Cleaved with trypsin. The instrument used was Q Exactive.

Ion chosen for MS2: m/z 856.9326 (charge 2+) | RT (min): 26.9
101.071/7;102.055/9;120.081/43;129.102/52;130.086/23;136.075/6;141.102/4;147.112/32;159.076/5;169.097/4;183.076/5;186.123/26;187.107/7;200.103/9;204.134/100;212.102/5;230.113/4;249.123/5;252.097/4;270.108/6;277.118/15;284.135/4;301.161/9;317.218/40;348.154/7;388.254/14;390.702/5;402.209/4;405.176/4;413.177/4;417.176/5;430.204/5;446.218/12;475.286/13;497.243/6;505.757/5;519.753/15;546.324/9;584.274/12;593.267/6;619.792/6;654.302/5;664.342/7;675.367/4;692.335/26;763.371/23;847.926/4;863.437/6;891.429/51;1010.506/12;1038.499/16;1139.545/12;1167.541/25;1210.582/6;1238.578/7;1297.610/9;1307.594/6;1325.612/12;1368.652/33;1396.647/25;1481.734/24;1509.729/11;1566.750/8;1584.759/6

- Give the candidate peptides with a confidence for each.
  SGREYVAQFEASALGK
Certainty: 0.99
Lower-ranked matches: none close

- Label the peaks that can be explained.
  {"101.07": "Imm-Q", "102.06": "Imm-E", "120.08": "Imm-F", "129.10": "y1-H2O+", "130.09": "y1-NH3+", "136.08": "Imm-Y", "147.11": "y1+", "159.08": "int. AS", "186.12": "y2-H2O+", "187.11": "y2-NH3+", "200.10": "int. AQ", "204.13": "y2+", "212.10": "int. ASA-H2O", "230.11": "int. ASA", "249.12": "int. FE-CO", "277.12": "int. FE", "284.14": "b3-NH3+", "301.16": "b3+", "317.22": "y3+", "348.15": "int. FEA", "388.25": "y4+", "402.21": "a4+", "405.18": "int. QFE", "413.18": "b4-NH3+", "430.20": "b4+", "446.22": "b8++", "475.29": "y5+", "519.75": "b9++", "546.32": "y6+", "584.27": "b10++", "593.27": "b5+", "619.79": "b11++", "654.30": "b12-H2O++", "664.34": "a6+", "675.37": "y7+", "692.34": "b6+", "763.37": "b7+", "847.93": "p-H2O++", "863.44": "a8+", "891.43": "b8+", "1010.51": "a9+", "1038.50": "b9+", "1139.55": "a10+", "1167.54": "b10+", "1210.58": "a11+", "1238.58": "b11+", "1297.61": "a12+", "1307.59": "b12-H2O+", "1325.61": "b12+", "1368.65": "a13+", "1396.65": "b13+", "1481.73": "a14+", "1509.73": "b14+", "1566.75": "b15+"}

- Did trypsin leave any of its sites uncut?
  1 found, after R3.